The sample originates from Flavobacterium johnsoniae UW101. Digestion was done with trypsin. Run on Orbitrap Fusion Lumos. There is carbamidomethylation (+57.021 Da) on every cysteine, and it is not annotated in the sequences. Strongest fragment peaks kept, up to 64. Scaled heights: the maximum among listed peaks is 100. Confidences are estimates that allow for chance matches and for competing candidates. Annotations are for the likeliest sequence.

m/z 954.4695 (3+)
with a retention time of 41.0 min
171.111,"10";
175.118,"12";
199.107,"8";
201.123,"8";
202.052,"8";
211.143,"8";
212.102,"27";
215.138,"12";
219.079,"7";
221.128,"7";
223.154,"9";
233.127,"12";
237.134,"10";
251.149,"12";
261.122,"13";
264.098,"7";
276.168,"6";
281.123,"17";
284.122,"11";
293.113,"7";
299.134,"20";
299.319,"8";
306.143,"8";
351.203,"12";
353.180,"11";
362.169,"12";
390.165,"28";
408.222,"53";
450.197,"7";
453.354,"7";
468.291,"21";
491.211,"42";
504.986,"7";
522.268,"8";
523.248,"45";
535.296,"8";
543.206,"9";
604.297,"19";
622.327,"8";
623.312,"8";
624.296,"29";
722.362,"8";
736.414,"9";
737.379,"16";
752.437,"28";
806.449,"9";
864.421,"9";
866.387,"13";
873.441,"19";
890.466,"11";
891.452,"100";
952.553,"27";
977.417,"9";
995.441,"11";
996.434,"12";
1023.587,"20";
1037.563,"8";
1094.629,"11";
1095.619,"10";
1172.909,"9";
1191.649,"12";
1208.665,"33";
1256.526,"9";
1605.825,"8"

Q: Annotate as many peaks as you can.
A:
y4: 468.29
y7 +GQV: 752.44
y9 +SI: 952.55
y10 +A: 1023.59
y11 +A: 1094.63
y12 +N: 1208.67
b2 +TP: 199.11
b3 +Y: 362.17
b4 +E: 491.21
b5 +I: 604.30
b7 +FD: 866.39
b8 +E: 995.44
b10 +FN: 1256.53
y2-NH3: 201.12
y12-NH3: 1191.65
b8-H2O: 977.42
a2: 171.11
internal-PNS-H2O: 281.12
internal-PNS: 299.13
internal-PYE: 390.17

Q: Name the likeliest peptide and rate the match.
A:
  TPYEIFDEFNPNSVNAASIGQVHLAK (99%)

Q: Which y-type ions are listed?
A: y4, y7, y9, y10, y11 and y12.

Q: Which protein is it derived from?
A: Protein kinase domain-containing protein (Fjoh_0062, A5FNW3), residues 114 to 139.

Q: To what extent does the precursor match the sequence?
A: The calculated m/z is 954.4750, so the error is -5.8 ppm.

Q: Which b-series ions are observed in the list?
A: b2, b3, b4, b5, b7, b8 and b10.